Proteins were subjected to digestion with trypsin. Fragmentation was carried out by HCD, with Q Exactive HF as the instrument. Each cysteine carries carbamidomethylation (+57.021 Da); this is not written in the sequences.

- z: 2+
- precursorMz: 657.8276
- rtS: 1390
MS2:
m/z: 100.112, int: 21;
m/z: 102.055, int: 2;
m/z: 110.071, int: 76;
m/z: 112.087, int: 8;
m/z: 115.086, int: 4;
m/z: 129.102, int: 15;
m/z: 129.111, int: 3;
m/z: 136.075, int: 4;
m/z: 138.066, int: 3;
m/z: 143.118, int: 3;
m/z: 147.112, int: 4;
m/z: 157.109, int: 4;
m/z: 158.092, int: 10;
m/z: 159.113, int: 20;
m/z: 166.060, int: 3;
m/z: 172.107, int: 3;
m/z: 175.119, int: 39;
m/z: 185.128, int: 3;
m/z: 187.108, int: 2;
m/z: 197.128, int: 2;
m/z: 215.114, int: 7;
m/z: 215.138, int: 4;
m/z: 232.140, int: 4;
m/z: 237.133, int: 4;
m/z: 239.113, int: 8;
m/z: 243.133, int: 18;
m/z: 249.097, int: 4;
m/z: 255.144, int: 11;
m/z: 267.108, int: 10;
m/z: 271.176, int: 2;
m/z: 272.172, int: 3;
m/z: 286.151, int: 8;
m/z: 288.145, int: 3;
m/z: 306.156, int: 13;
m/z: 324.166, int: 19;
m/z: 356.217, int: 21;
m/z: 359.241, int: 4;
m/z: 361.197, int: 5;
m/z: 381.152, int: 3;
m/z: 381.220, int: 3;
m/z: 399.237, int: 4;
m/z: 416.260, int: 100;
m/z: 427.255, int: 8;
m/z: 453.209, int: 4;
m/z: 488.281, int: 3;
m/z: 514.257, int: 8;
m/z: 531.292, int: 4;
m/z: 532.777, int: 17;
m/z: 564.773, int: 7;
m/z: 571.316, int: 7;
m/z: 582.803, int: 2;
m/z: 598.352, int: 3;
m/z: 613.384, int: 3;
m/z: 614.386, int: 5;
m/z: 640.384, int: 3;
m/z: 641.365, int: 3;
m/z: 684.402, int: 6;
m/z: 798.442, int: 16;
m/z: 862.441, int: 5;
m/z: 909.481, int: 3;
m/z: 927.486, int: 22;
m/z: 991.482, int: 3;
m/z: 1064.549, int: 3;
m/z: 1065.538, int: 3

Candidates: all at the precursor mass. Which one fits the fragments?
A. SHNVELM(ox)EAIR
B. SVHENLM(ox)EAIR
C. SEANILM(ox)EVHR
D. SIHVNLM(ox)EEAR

Result: B, SVHENLM(ox)EAIR.

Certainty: firm, 99%
Fragment ions: H immonium = 110.07, y1 = 175.12, y8-CH4SO = 927.49, a2 = 159.11, b3 = 324.17, y9-CH4SO^2+ = 532.78, y7-CH4SO = 798.44, b3-H2O = 306.16, y1-NH3 = 158.09, R-NH3 immonium = 112.09, y9^2+ = 564.77, y5-CH4SO = 571.32, y6-CH4SO = 684.40, y7 = 862.44, b4 = 453.21, y1-H2O = 157.11, y3 = 359.24, y8 = 991.48, y9-CH4SO = 1064.55, y4 = 488.28, HEN internal = 381.15, b2 = 187.11, y2-NH3 = 271.18, E immonium = 102.06